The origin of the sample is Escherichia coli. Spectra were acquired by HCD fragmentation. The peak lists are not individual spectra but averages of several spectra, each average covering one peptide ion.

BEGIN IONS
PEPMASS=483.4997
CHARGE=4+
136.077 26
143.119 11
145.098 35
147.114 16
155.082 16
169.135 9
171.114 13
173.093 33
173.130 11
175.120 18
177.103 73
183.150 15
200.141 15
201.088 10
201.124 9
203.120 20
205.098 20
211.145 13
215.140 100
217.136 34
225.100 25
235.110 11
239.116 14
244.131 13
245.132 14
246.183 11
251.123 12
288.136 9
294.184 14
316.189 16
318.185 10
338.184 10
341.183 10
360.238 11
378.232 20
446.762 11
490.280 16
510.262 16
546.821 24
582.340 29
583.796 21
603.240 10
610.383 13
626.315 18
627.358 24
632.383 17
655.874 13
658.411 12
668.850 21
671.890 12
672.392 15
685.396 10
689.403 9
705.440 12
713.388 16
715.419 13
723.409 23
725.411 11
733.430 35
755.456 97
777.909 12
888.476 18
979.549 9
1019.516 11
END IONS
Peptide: GFTAEDFALSHPGGALGRK
Reliability: 99%
Elemental formula: C86H131N25O26
Theoretical neutral mass: 1929.9697 Da
Matched intensity: 32%
Backbone bonds with an ion: 11 of 18
Protein match: Arabinose 5-phosphate isomerase KdsD (kdsD, P45395)
Position in protein: 183-201
Protein's organism: Escherichia coli
Fragment ions:
y1+ 147.114
y3+ 360.238
y8+ 755.456
y8++ 378.232
y9++ 446.762
y10+ 979.549
y10++ 490.280
y11++ 546.821
y12++ 582.340
y13++ 655.874
y14++ 713.388
y15++ 777.909
b2+ 205.098
b3-H2O+ 288.136
b6-H2O+ 603.240
a2+ 177.103
int LSH 338.184